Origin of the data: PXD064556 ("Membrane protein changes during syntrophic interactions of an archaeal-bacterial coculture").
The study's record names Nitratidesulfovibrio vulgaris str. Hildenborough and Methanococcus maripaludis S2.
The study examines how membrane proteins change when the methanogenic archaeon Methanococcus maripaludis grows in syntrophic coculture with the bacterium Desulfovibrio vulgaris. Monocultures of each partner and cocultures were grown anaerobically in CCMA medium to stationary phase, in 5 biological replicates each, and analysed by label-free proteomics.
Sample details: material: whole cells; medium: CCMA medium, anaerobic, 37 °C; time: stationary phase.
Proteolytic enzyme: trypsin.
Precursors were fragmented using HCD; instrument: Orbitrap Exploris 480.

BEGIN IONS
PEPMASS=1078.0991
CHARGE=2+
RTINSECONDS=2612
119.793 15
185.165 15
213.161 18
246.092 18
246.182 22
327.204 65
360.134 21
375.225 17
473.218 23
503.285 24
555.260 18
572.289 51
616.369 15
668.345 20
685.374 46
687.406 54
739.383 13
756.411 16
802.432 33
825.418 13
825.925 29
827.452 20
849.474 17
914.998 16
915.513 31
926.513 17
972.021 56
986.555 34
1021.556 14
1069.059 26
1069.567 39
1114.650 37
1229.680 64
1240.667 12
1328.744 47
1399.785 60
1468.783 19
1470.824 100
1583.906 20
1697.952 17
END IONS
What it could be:
1. IVNMNIAAVDKAIDALQEVK 99%
Molecular formula: C94H163N25O30S; Error: +5.5 ppm; Bonds covered: 18 of 19; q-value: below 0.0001; Protein match: Pyruvate:ferredoxin oxidoreductase (poR, Q726T1); Position in protein: 597-616; Measured neutral mass: 2154.184 Da; Stretches of unproven order: V19-K20
Peak identities: 185.165: a2, 213.161: b2, 246.092: int NM, 246.182: y2, 327.204: b3, 360.134: int NMN, 375.225: y3, 473.218: int NMNI, 503.285: y4, 555.260: b5-NH3, 572.289: b5, 616.369: y5, 668.345: b6-NH3, 685.374: b6, 687.406: y6, 739.383: b7-NH3, 756.411: b7, 802.432: y7, 827.452: b8, 849.474: y16^2, 914.998: y17^2, 915.513: y8, 926.513: b9, 972.021: y18^2, 986.555: y9, 1021.556: y19^2, 1114.650: y10, 1229.680: y11, 1240.667: b12, 1328.744: y12, 1399.785: y13, 1468.783: b14, 1470.824: y14, 1583.906: y15, 1697.952: y16